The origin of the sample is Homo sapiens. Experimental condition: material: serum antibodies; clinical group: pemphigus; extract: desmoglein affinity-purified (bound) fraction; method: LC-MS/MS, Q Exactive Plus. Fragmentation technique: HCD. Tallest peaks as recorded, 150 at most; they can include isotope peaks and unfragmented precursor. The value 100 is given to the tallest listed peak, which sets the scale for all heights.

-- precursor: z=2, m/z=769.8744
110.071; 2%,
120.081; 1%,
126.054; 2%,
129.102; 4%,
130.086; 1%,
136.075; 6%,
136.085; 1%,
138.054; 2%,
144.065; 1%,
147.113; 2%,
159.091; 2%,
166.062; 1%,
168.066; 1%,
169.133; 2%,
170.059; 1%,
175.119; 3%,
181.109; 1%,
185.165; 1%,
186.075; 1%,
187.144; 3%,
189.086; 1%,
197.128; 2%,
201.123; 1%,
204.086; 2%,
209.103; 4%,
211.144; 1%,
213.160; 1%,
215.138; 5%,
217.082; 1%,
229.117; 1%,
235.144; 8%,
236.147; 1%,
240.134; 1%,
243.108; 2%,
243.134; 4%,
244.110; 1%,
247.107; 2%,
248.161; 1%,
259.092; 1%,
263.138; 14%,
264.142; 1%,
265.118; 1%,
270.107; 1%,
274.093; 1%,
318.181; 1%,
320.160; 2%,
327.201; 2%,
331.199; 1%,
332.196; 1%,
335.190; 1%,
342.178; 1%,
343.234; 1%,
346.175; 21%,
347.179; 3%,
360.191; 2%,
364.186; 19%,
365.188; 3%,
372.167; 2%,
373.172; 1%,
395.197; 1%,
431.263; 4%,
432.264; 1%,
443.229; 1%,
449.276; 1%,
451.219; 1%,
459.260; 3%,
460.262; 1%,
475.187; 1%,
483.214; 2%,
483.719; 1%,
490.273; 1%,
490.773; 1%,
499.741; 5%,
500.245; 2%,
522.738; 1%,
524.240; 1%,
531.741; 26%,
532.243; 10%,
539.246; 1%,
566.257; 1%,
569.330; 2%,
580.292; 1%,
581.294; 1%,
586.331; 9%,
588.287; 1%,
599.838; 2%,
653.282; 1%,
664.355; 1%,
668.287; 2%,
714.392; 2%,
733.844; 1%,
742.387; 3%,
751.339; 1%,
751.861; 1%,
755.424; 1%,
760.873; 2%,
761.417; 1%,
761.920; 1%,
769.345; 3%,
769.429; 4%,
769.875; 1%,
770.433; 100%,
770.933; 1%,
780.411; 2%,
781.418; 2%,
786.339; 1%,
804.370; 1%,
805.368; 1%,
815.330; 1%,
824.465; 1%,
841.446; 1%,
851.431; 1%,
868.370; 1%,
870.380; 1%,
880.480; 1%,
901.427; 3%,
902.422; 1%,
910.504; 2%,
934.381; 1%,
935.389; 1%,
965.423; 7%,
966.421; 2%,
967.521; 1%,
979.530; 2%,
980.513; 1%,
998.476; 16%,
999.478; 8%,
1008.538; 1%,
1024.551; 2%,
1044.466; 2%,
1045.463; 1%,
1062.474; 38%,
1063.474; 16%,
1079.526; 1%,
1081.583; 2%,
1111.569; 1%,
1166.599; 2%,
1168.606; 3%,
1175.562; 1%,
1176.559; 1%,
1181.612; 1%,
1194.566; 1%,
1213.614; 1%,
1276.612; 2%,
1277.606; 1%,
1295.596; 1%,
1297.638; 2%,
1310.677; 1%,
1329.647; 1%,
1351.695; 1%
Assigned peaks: 147.113 y1, 248.161 y2, 395.197 y3, 524.240 y4, 653.282 y5, 868.370 y7, 965.423 y8, 483.214 y8(2+), 1062.474 y9, 531.741 y9(2+), 1175.562 y10, 588.287 y10(2+), 1276.612 y11, 263.138 b2, 364.186 b3, 129.102 y1-18, 130.086 y1-17, 331.199 y3-64, 804.370 y7-64, 901.427 y8-64, 451.219 y8-64(2+), 1044.466 y9-18, 499.741 y9-64(2+), 522.738 y9-18(2+), 1111.569 y10-64, 346.175 b3-18, 459.260 b4-18, 998.476 b9-17, 235.144 a2, 760.873 precursor-18(2+), 769.875 precursor(2+), 187.144 int(TL-28), 197.128 int(TL-18), 211.144 int(LP), 215.138 int(TL), 247.107 int(YT-18), 259.092 int(EE), 265.118 int(YT), 539.246 int(PPSQE), 668.287 int(PPSQEE), 136.075 immonium Y, 236.147 a2 iso1, 264.142 b2 iso1, 347.179 b3-18 iso1, 365.188 b3 iso1, 460.262 b4-18 iso1, 483.719 y8(2+) iso1, 500.245 y9-64(2+) iso1, 532.243 y9(2+) iso1, 805.368 y7-64 iso1, 966.421 y8 iso1, 999.478 b9-17 iso1, 1045.463 y9-18 iso1, 1063.474 y9 iso1, 1176.559 y10 iso1, 1277.606 y11 iso1
Match: VYTLPPSQEEM[Oxidation]TK (99%)
PTMs: oxidation on M11
Elemental formula: C67H107N15O24S
Calculated mass: 1537.7334 Da
Protein's organism: Homo sapiens
Neutral mass: 1537.734 Da
Residues the ladder does not order: V1-Y2, S7-Q8